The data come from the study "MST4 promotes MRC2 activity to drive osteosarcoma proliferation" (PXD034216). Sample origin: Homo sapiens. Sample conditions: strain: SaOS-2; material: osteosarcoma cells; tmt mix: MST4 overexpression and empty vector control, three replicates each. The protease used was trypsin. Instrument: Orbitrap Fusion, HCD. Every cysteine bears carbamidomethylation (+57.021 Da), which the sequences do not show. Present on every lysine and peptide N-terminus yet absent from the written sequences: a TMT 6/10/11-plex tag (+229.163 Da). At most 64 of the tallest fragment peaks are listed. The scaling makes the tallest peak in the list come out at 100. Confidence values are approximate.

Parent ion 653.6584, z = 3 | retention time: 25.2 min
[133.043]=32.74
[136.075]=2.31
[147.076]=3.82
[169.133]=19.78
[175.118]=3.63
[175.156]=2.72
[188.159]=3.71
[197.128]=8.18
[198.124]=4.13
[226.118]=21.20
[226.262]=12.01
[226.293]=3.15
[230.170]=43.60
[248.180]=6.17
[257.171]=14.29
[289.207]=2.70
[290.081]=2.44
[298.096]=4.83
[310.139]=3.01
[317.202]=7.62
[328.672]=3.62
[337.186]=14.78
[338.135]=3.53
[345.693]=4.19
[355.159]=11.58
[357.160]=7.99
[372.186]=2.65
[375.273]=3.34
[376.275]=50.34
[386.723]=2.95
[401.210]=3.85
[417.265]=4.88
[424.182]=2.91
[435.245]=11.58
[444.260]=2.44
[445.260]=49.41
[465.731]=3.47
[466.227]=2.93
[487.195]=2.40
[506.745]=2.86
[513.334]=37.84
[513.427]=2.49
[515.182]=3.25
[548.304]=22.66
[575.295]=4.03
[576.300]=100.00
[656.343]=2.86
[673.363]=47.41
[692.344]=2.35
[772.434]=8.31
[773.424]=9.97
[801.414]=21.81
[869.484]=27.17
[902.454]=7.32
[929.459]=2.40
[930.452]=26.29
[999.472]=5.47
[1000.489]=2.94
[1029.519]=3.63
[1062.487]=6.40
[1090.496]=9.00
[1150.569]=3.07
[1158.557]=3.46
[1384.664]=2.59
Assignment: SQMPQECPVCHK
Certainty: confident, 99%
Precursor error: -2.3 ppm; Share of listed intensity explained: 77%; Backbone bonds with an ion: 10 of 11; Organism: Homo sapiens; Stretches of unproven order: P4-Q5
Explained peaks: 376.28 [y1+]; 513.33 [y2+]; 257.17 [y2++]; 337.19 [y3++]; 772.43 [y4+]; 386.72 [y4++]; 869.48 [y5+]; 435.25 [y5++]; 1029.52 [y6+]; 1158.56 [y7+]; 692.34 [y9++]; 317.20 [b1+]; 445.26 [b2+]; 576.30 [b3+]; 801.41 [b5+]; 930.45 [b6+]; 656.34 [y3-NH3+]; 328.67 [y3-NH3++]; 506.75 [y6-NH3++]; 289.21 [a1+]; 417.27 [a2+]; 548.30 [a3+]; 902.45 [a6+]; 169.13 [internal-PV-CO]; 197.13 [internal-PV]; 198.12 [internal-PQ-CO]; 226.12 [internal-PQ]; 290.08 [internal-EC]; 298.10 [internal-CH]; 355.16 [internal-PQE]; 357.16 [internal-QMP]; 133.04 [immonium C(cam)]; 230.17 [intact tag]